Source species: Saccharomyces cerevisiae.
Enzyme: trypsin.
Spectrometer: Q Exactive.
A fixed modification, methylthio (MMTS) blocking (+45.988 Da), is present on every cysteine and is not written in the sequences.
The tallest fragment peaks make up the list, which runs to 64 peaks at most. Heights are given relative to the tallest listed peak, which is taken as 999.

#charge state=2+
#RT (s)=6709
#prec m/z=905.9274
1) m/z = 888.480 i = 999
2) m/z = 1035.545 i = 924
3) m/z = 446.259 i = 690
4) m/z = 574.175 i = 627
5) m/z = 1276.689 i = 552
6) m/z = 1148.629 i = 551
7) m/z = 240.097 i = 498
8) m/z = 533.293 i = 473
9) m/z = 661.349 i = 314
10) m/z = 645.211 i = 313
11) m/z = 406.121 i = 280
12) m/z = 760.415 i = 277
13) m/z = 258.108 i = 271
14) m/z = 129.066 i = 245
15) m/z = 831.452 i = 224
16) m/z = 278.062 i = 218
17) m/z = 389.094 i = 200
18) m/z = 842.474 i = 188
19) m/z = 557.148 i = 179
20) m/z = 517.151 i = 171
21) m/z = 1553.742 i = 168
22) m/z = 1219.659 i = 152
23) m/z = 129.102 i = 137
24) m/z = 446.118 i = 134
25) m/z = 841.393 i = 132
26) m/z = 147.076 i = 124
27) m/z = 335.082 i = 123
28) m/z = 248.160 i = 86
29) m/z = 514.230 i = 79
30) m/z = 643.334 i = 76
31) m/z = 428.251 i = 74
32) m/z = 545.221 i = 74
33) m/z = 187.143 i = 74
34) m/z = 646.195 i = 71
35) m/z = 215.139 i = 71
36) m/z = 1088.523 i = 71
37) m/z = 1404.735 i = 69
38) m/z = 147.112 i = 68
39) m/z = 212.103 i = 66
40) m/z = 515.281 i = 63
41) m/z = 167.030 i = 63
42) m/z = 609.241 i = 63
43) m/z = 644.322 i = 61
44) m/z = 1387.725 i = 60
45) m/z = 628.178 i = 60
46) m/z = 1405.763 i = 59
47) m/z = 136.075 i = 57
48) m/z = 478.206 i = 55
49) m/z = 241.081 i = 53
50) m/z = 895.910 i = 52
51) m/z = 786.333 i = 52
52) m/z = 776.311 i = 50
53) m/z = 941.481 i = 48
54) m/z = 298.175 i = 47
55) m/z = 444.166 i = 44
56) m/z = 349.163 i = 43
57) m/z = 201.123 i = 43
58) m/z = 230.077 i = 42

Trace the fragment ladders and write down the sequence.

The precursor has m/z 905.9274 and charge 2+, which gives a neutral mass of 1809.840 Da.

y series, C-terminal end first, starting from the mass of water plus a proton (19.018):
y1 147.112: +128.094 = K
y2 248.160: +101.048 = T
y4 446.259: +198.099 = tentatively P + T, order unknown
y5 533.293: +87.034 = S
y6 661.349: +128.056 = Q
y7 760.415: +99.066 = V
y8 831.452: +71.037 = A
y9 888.480: +57.028 = G
y10 1035.545: +147.065 = F
y11 1148.629: +113.084 = L/I
y12 1219.659: +71.030 = A
y13 1276.689: +57.030 = G
y14 1404.735: +128.046 = Q
y15 1553.742: +149.007 = C(+45.99)
Spacing between the final y ion and MH+: 257.11 = tentatively A + W, or E + Q, order unknown

The b-ion series, read from the N-terminus, with a start of 1.007 (one proton):
b2 258.108: +257.101 = tentatively A + W, or E + Q, order unknown
b? 776.311: +518.203 = an open gap

So far the sequence reads (257.101 Da)CQGALFGAVQS(198.099 Da)TK, with masses in place of the unread parts. L is written for L/I.

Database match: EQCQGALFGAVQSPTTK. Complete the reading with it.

257.101 Da is EQ, whose residues add up to 257.101.
198.099 Da is PT, whose residues add up to 198.100.
Peptide mass: 1809.839 Da (calculated).

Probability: 0.99
What each peak is:
* 888.480 = y(9)
* 1035.545 = y(10)
* 446.259 = y(4)
* 574.175 = b(5)-H2O
* 1276.689 = y(13)
* 1148.629 = y(11)
* 240.097 = b(2)-H2O
* 533.293 = y(5)
* 661.349 = y(6)
* 645.211 = b(6)-H2O
* 406.121 = internal QCQ
* 760.415 = y(7)
* 258.108 = b(2)
* 129.066 = internal GA
* 831.452 = y(8)
* 278.062 = internal QC
* 389.094 = b(3)-H2O
* 517.151 = b(4)-H2O
* 1553.742 = y(15)
* 1219.659 = y(12)
* 129.102 = y(1)-H2O
* 841.393 = y(16)²⁺
* 335.082 = internal CQG
* 248.160 = y(2)
* 643.334 = y(6)-H2O
* 428.251 = y(4)-H2O
* 646.195 = b(6)-NH3
* 1404.735 = y(14)
* 147.112 = y(1)
* 515.281 = y(5)-H2O
* 644.322 = y(6)-NH3
* 1387.725 = y(14)-NH3
* 241.081 = b(2)-NH3
* 776.311 = b(7)